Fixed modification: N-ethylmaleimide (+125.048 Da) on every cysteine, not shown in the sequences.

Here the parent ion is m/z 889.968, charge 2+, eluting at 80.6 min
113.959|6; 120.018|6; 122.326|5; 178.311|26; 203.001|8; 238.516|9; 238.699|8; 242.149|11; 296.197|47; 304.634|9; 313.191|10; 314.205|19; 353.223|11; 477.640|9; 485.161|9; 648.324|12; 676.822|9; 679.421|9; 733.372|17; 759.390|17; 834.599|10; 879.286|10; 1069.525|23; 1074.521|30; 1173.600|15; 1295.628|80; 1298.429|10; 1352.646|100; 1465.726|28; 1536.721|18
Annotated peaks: 759.390 is y7, 1069.525 is y9, 1295.628 is y11, 648.324 is y11^2, 1352.646 is y12, 676.822 is y12^2, 1465.726 is y13, 733.372 is y13^2, 314.205 is b3, 296.197 is b3-H2O, 242.149 is internal QL
Peptide: ISILGPEYFGEQLANK [90%]
Molecular formula: C82H127N19O25
Calculated mass: 1777.9251 Da
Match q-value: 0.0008
Measured neutral mass: 1777.921 Da
Residues whose order the peaks leave open: I1-I3, P6-E7, Y8-F9, G10-K16

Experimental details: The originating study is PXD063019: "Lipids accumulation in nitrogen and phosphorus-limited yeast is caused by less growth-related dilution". The study's record names Yarrowia lipolytica and Rhodotorula toruloides. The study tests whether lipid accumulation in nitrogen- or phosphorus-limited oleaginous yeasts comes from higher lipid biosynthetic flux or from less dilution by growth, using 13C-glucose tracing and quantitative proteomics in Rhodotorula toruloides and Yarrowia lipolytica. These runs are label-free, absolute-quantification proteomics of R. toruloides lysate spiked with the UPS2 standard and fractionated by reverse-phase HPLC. Digestion: trypsin. Ion dissociation was performed by HCD.